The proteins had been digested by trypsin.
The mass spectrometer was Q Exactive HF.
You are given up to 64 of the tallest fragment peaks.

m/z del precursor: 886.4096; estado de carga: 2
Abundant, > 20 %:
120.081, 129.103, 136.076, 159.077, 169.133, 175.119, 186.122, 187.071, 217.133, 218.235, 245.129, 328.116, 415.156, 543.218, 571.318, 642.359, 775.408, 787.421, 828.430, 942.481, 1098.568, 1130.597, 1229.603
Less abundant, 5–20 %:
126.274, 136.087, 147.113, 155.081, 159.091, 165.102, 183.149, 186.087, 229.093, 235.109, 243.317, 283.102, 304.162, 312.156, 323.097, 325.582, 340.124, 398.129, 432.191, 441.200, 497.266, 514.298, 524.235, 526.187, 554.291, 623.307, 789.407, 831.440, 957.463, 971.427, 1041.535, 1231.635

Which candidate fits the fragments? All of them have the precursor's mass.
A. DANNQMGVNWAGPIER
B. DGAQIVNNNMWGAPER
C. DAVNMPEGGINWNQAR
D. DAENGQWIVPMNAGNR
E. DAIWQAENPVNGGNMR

The answer is DANNQMGVNWAGPIER, option A. Matched ions (b and y): 13 for A, 2 for B, 2 for C, 2 for D and 2 for E.

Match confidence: 99%
Peak identities:
1098.568,y10
571.318,y5
942.481,y8
642.359,y6
1229.603,y11
175.119,y1
828.430,y7
415.156,b4
543.218,b5
187.071,b2
159.077,a2
398.129,b4-17
159.091,imm(W)
554.291,y5-17
1041.535,y9
526.187,b5-17
155.081,internal-GP
229.093,internal-NN
514.298,y4
304.162,y2
186.087,internal-AN
497.266,y4-17
283.102,b3-18